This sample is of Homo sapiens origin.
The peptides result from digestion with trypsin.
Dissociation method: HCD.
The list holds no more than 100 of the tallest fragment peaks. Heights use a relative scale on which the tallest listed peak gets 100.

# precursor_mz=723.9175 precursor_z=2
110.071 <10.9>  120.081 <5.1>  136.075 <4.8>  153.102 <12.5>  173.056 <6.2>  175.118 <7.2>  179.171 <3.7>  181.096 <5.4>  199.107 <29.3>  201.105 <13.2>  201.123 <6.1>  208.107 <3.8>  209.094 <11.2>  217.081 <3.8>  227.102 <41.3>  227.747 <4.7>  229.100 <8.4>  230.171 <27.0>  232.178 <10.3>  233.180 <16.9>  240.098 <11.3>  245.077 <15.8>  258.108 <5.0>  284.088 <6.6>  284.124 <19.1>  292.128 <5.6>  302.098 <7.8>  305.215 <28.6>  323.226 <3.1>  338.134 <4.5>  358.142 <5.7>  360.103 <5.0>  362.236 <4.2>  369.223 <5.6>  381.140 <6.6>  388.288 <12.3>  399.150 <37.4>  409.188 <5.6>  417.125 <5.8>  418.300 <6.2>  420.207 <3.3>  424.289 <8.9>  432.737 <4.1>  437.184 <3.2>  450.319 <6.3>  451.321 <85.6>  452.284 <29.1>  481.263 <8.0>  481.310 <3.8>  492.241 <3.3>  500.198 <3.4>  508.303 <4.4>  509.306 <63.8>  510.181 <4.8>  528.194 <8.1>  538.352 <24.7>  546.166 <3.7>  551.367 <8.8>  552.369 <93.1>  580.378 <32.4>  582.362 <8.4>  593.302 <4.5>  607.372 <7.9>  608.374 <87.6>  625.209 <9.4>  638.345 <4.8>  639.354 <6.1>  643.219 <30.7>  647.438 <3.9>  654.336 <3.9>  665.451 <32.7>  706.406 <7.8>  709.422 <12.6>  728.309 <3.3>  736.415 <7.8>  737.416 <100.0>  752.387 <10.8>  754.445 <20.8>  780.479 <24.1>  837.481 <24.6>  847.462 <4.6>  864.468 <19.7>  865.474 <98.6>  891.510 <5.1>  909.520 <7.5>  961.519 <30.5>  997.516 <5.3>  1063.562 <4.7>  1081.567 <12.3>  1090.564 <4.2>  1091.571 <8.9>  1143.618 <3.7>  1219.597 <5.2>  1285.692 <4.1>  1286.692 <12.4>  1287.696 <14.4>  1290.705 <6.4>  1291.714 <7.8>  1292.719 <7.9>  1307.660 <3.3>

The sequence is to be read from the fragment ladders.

Precursor (2+) at m/z 723.9175: neutral mass 1445.820 Da.

Reading the b ions from the N-terminus, with a proton (1.007) as the start:
b1 362.236: +361.229 = G with the terminal +304.21
b2 509.306: +147.070 = F
b3 638.345: +129.039 = E
b4 752.387: +114.042 = N
b5 865.474: +113.087 = L/I
From the final b ion to the whole peptide (MH+ minus water): 563.34 = a gap that may be K(+304.21) + M (this step gives no order)

The steps fix [TMTpro]-GFENL[563.34], where a mass stands for residues that they leave open. Read L as L or I.

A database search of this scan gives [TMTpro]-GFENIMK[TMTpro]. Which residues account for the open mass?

563.34 Da is MK[TMTpro], whose residues add up to 563.343.
The whole peptide comes to 1445.820 Da, against 1445.820 measured.

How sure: strong
Identified fragments: {"b5": 865.474, "y1": 451.321, "b2": 509.306, "cleaved tag": 305.215, "a5": 837.481, "b4": 752.387, "y2": 582.362, "immonium F": 120.081, "b3": 638.345, "b5-H2O": 847.462, "b1": 362.236, "a2": 481.310}
Likely also present: [TMTpro]-FGVEQPEGDEDLTK[TMTpro], charge 3, m/z 724.72; its peaks: y2 552.369, b3 608.374, y3 665.451, b4 737.416, y4 780.479, y5 909.520, y7 1081.567, b7 1091.571, y9 1307.660